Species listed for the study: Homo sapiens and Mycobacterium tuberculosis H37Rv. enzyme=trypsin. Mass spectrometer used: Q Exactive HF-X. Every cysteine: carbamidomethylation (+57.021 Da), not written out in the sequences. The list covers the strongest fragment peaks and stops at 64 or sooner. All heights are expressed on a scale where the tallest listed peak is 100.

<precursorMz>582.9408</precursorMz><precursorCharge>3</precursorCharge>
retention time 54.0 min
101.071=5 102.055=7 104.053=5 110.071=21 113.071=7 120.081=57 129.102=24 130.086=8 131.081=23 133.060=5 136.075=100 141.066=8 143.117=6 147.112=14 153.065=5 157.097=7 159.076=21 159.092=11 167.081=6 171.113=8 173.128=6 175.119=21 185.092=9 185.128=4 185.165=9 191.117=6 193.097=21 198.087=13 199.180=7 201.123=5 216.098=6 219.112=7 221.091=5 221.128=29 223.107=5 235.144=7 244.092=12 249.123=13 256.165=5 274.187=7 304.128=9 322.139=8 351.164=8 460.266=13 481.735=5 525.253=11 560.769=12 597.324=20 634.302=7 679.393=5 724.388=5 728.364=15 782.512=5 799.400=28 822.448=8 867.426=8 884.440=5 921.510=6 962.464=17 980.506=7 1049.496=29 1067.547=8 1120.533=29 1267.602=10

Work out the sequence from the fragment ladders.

Neutral precursor mass: 1745.801 Da, from m/z 582.9408 at charge 3+.

y ladder, starting at 19.018 for water plus a proton, read from the C-terminus:
y1 175.119: +156.101 = R
y2 274.187: +99.068 = V
y3 460.266: +186.079 = W
y4 597.324: +137.058 = H
y5 728.364: +131.040 = M
y6 799.400: +71.036 = A
y7 962.464: +163.064 = Y
y8 1049.496: +87.032 = S
Last y ion to MH+: 697.31 = a gap (residues unknown)

Here is the b series, read from the N-terminus and starting from a proton (1.007):
b2 159.076: +158.069 = a gap that fits A + S, or G + T (order open)
b3 216.098: +57.022 = G

The complement of y 1049.496 lies 482.22 from b 216.098: a gap (residues unknown)

These steps get as far as [158.069]G[482.22]SYAMHWVR, leaving the gaps open.

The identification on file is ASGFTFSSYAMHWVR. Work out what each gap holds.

158.069 Da is AS, whose residues add up to 158.069.
482.22 Da is FTFS, whose residues add up to 482.217.
Its calculated mass is 1745.798 Da, and the precursor gives 1745.801.

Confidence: confident
Interpreted peaks:
104.053: immonium M
110.071: immonium H
120.081: immonium F
131.081: a2
136.075: immonium Y
141.066: b2-H2O
159.076: b2
159.092: immonium W
175.119: y1
198.087: b3-H2O
216.098: b3
221.128: internal-FT-CO
249.123: internal-FT
274.187: y2
304.128: internal-FSS-H2O
322.139: internal-FSS
460.266: y3
481.735: y7^2
525.253: y8^2
597.324: y4
728.364: y5
799.400: y6
962.464: y7
1049.496: y8